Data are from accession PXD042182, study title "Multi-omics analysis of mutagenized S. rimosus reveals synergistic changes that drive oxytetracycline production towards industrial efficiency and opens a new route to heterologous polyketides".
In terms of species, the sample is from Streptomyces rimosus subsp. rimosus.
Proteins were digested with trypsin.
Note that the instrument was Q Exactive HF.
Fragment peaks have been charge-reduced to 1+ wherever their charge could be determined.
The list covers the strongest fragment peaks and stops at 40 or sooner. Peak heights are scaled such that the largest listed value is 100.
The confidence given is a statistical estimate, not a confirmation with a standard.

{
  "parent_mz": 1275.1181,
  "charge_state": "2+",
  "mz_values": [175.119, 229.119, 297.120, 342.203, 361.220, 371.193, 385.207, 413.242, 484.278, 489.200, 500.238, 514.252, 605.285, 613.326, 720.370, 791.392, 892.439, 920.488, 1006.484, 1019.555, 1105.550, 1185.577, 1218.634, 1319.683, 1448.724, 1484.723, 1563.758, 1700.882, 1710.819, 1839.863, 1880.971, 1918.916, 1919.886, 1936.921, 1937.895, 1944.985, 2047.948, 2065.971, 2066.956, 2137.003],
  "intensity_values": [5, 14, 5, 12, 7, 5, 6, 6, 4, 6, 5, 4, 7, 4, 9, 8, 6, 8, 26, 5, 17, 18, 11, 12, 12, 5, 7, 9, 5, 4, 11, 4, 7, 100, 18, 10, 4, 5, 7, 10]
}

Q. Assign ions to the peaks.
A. 175.119: y1+ +R, 361.220: y3+ +VS, 605.285: y5+ +ED, 791.392: y7+ +SV, 892.439: y8+ +T, 1006.484: y9+ +N, 1105.550: y10+ +V, 1218.634: y11+ +L, 1319.683: y12+ +T, 1448.724: y13+ +E, 1563.758: y14+ +D, 1710.819: y15+ +F, 1839.863: y16+ +E, 1936.921: y17+ +P, 2065.971: y18+ +E, 2137.003: y19+ +A, 229.119: b2+ +VE, 342.203: b3+ +L, 413.242: b4+ +A, 484.278: b5+ +A, 613.326: b6+ +E, 1918.916: y17-H2O+, 1919.886: y17-NH3+, 2047.948: y18-H2O+, 385.207: int. ELAA, 489.200: int. PEFD

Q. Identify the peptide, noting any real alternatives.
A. VELAAEPEFDETLVNTSVEDVSR 99%

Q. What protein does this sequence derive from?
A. Guanylate kinase (gmk, A0ABY3ZAW0), residues 166 to 188.

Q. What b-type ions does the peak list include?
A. b2, b3, b4, b5 and b6.

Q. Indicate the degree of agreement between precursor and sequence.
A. We calculate m/z 1275.1163, so the error is +1.4 ppm.